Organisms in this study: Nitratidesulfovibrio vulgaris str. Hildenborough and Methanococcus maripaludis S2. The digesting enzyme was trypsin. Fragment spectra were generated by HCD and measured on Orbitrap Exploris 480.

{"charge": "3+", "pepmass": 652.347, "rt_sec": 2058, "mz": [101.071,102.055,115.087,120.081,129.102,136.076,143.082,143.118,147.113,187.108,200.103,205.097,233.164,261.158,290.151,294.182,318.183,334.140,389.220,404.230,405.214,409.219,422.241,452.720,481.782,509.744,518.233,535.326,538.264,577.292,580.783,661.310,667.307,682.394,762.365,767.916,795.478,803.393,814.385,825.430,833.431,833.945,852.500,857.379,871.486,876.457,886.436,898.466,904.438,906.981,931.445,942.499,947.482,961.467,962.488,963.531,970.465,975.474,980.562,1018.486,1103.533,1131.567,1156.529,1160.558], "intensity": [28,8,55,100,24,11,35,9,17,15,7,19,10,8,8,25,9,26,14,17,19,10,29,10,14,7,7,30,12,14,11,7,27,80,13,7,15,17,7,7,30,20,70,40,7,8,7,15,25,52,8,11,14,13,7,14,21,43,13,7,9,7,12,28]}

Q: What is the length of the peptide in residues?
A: It has 17 residues.

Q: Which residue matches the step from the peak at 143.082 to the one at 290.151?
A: The step is 147.069; phenylalanine (F) has residue mass 147.068 and matches it.

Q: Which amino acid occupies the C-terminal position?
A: It is lysine (K).

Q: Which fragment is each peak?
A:
y(1): 147.11
y(2): 294.18
y(3): 422.24
y(4): 535.33
y(5): 682.39
y(6): 795.48
y(7): 852.50
y(8): 980.56
y(15)^2: 906.98
y(16)^2: 942.50
b(2): 143.08
b(3): 290.15
b(5): 577.29
b(7): 803.39
b(8): 904.44
b(8)^2: 452.72
b(9): 975.47
b(10): 1103.53
b(11): 1160.56
b(11)^2: 580.78
y(1)-H2O: 129.10
y(3)-H2O: 404.23
y(3)-NH3: 405.21
y(8)-NH3: 963.53
y(15)-NH3^2: 898.47
a(2): 115.09
a(9): 947.48
AQ internal: 200.10
IF-CO internal: 233.16
IF internal: 261.16
GIF internal: 318.18
FIQ internal: 389.22
immonium Q: 101.07
immonium E: 102.06
immonium F: 120.08

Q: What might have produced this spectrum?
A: {"AAFMRPETAQGIFIQFK": "99%"}

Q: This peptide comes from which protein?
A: Glycine--tRNA ligase (glyS, Q6M0Q7, Methanococcus maripaludis), residues 156 to 172.